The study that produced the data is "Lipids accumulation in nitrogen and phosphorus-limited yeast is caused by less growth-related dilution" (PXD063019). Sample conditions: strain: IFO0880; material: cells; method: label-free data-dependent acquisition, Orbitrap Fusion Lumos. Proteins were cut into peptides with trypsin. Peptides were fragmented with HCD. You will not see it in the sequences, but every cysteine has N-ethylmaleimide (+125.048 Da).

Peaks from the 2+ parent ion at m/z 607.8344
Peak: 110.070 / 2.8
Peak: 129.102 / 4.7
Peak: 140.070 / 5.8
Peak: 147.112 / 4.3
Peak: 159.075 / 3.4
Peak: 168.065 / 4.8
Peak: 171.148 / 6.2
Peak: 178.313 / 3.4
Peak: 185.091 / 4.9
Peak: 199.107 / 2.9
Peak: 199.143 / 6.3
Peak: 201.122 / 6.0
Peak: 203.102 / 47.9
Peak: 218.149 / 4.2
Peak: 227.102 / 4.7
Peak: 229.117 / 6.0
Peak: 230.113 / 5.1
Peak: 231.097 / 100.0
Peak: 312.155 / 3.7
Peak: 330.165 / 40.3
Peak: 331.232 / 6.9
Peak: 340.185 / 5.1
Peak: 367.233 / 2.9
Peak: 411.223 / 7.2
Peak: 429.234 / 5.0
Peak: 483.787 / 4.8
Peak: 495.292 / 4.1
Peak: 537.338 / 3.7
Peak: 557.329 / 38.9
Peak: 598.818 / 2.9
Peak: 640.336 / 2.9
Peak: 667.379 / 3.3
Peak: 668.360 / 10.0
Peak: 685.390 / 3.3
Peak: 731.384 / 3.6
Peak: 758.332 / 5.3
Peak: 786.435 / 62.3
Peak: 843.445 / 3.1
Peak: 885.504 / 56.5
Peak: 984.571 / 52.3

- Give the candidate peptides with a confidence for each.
    TEVVTQPELAK (firm, 99%)

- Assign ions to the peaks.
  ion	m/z
b2	231.10
y7	786.44
y8	885.50
y9	984.57
a2	203.10
b3	330.17
y5	557.33
y6-NH3	668.36
b4-H2O	411.22
y3	331.23
internal VV	199.14
internal VV-CO	171.15
internal EV	229.12
y2-NH3	201.12
internal PEL	340.19
internal TQ	230.11
b4	429.23
y9-H2O(2+)	483.79
y1-H2O	129.10
internal PE	227.10
y1	147.11
y2	218.15
b3-H2O	312.16
y6-H2O	667.38
y6	685.39
internal PE-CO	199.11
b6-H2O	640.34

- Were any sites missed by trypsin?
  Zero.